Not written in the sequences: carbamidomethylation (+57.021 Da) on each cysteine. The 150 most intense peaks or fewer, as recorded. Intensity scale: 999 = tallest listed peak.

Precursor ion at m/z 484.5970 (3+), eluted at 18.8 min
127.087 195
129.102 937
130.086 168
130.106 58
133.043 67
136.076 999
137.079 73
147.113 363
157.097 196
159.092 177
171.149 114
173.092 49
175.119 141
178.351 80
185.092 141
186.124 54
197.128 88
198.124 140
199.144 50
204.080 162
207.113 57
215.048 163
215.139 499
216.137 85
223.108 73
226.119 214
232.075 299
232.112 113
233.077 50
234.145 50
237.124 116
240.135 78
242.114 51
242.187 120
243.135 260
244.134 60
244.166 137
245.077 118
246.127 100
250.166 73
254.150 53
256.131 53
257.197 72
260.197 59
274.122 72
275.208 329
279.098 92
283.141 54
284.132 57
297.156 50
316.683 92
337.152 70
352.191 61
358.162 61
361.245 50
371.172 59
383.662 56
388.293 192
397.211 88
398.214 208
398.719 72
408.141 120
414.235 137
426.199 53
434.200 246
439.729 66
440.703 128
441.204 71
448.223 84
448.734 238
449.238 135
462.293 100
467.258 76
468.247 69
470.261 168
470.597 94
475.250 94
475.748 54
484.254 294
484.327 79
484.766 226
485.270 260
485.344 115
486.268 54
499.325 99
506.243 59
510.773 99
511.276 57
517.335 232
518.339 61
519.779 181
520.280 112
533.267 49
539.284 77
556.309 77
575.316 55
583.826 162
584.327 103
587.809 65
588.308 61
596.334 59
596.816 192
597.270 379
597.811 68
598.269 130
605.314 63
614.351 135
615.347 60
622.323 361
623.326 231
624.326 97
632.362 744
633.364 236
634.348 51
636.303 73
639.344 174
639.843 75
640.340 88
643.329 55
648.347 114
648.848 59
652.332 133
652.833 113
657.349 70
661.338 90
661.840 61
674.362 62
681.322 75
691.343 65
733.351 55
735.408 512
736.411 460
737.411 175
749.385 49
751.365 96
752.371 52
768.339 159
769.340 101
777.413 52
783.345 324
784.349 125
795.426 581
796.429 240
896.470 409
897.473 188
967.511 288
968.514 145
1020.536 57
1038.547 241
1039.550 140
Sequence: (carb)-LEKAATYDEIKK, fairly high, 90%
Chemical formula: C64H106N16O22
Share of listed intensity explained: 49%
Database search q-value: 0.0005
Order taken from the database: none
Fragment ions:
m/z 136.076: immonium Y
m/z 129.102: a1
m/z 632.362: y5
m/z 795.426: y6
m/z 215.139: int. EI-CO
m/z 896.470: y7
m/z 147.113: y1
m/z 275.208: y2
m/z 967.511: y8
m/z 243.135: int. EI
m/z 1038.547: y9
m/z 796.429: y6 isotope
m/z 633.364: y5 isotope
m/z 517.335: y4
m/z 398.214: y6(2+)
m/z 157.097: b1
m/z 388.293: y3
m/z 897.473: y7 isotope
m/z 519.779: y9(2+)
m/z 639.344: b6-H2O
m/z 130.086: y1-NH3
m/z 583.826: y10(2+)
m/z 968.514: y8 isotope
m/z 1039.550: y9 isotope
m/z 414.235: b3
m/z 614.351: y5-H2O
m/z 408.141: int. YDE
m/z 242.187: int. IK
m/z 245.077: int. DE
m/z 648.347: y11(2+)
m/z 520.280: y9(2+) isotope
m/z 584.327: y10(2+) isotope
m/z 510.773: y9-H2O(2+)
m/z 499.325: y4-H2O
m/z 475.250: y8-H2O(2+)
m/z 279.098: int. YD
m/z 316.683: y5(2+)
m/z 397.211: b3-NH3
m/z 556.309: b5
m/z 539.284: b5-NH3
m/z 467.258: b4-H2O
m/z 137.079: immonium Y isotope
m/z 250.166: y4-H2O(2+)
m/z 257.197: y2-H2O
m/z 398.719: y6(2+) isotope
m/z 468.247: b4-NH3
m/z 358.162: int. DEI
m/z 518.339: y4 isotope
m/z 648.848: y11(2+) isotope
m/z 130.106: a1 isotope
m/z 1020.536: y9-H2O
m/z 511.276: y9-H2O(2+) isotope
m/z 575.316: y10-NH3(2+)
m/z 475.748: y8-H2O(2+) isotope
m/z 777.413: y6-H2O
m/z 173.092: int. AT

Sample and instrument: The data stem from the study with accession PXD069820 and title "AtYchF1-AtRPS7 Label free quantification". Source species: Arabidopsis thaliana. Conditions of this sample: material: whole seedlings; time: 11 days old. Protease used: trypsin. The measurements used Orbitrap Fusion Lumos as the mass spectrometer and HCD for fragmentation.